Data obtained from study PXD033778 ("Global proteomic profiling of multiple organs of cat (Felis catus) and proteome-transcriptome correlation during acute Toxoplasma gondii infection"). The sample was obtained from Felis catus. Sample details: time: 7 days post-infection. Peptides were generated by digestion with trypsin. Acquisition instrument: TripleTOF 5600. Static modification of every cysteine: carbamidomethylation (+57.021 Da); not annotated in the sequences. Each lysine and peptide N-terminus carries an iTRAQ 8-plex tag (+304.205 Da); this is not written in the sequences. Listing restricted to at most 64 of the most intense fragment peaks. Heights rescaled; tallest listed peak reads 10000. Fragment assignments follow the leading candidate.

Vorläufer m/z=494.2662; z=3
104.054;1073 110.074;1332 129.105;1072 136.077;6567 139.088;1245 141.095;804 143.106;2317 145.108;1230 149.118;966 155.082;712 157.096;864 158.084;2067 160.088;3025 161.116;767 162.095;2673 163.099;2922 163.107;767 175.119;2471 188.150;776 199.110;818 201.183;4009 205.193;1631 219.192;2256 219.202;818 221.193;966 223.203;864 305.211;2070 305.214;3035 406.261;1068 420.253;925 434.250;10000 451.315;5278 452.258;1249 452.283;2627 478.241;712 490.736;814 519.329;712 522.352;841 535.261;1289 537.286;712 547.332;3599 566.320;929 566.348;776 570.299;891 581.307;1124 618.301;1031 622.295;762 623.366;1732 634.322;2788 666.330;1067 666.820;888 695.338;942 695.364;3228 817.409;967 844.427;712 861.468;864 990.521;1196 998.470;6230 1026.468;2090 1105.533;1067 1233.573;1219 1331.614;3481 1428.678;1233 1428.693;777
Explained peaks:
136.08,imm. Y
305.21,cleaved tag
451.32,y(1)
452.28,b(1)
566.35,y(2)
623.37,y(3)
695.36,b(3)
Shortlist:
  FENYGDK | near certain
Mods: only the fixed ones | Error: -3.5 ppm | Bond coverage: 5 of 6 | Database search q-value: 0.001 | Taxon: Felis catus | Observed mass: 1479.777 Da